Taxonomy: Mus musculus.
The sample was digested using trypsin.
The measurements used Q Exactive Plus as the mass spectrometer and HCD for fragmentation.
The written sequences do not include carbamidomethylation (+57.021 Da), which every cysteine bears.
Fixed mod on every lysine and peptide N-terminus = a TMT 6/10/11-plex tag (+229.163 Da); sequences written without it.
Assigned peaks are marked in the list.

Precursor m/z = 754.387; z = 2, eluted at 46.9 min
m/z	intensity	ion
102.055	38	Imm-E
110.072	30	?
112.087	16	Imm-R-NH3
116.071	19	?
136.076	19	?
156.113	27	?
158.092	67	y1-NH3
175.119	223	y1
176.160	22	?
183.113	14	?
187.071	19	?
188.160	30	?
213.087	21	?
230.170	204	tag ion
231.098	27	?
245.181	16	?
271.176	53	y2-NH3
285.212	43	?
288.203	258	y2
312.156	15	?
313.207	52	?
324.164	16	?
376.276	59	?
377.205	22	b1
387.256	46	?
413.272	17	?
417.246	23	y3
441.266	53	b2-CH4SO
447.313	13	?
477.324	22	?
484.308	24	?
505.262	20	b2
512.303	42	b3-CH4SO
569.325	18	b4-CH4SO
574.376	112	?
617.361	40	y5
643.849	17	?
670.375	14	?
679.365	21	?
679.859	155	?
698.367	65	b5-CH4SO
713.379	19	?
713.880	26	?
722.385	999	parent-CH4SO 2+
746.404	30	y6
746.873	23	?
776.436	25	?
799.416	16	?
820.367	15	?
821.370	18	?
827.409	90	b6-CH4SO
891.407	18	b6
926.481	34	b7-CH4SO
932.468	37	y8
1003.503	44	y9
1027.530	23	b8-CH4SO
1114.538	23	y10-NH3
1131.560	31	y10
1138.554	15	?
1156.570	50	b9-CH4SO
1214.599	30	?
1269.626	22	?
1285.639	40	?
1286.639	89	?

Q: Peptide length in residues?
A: It has 11 residues.

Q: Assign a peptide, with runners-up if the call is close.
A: M[Oxidation]QAGEEVTELR, fairly confident

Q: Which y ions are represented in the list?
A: y1, y2, y3, y5, y6, y8, y9 and y10.